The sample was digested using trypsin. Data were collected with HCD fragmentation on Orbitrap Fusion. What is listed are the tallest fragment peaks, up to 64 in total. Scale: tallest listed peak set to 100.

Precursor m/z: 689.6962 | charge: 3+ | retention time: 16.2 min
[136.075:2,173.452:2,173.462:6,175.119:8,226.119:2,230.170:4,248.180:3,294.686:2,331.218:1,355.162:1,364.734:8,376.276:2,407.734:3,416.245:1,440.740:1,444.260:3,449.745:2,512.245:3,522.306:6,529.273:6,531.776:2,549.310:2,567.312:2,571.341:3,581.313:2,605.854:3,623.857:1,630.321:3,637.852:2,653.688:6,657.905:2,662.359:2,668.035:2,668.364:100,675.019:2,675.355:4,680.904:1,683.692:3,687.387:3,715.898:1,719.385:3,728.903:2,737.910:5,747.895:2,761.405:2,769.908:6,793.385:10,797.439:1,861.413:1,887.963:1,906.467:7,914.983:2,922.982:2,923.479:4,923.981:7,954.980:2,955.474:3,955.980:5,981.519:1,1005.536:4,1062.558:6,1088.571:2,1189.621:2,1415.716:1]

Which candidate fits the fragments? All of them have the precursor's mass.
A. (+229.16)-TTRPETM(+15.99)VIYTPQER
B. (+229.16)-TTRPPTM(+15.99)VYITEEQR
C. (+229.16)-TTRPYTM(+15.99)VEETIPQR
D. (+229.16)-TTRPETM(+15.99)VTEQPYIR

The answer is (+229.16)-TTRPETM(+15.99)VIYTPQER, option A. b and y ions matched: 14 for A, 3 for B, 3 for C and 9 for D.

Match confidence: near certain
Matched peaks:
136.075: immonium Y
175.119: y(1)
230.170: intact tag
294.686: b(3)++
331.218: b(1)
355.162: internal PQE
407.734: b(5)++
449.745: b(6)-NH3++
512.245: y(4)-NH3
529.273: y(4)
531.776: b(7)++
571.341: b(3)-NH3
581.313: b(8)++
630.321: y(5)
637.852: b(9)++
668.364: precursor-CH4SO+++
683.692: precursor-H2O+++
719.385: b(10)++
769.908: b(11)++
793.385: y(6)
797.439: b(5)-NH3
906.467: y(7)
1005.536: y(8)
1088.571: y(9)-CH4SO
1189.621: y(10)-CH4SO
1415.716: y(12)-CH4SO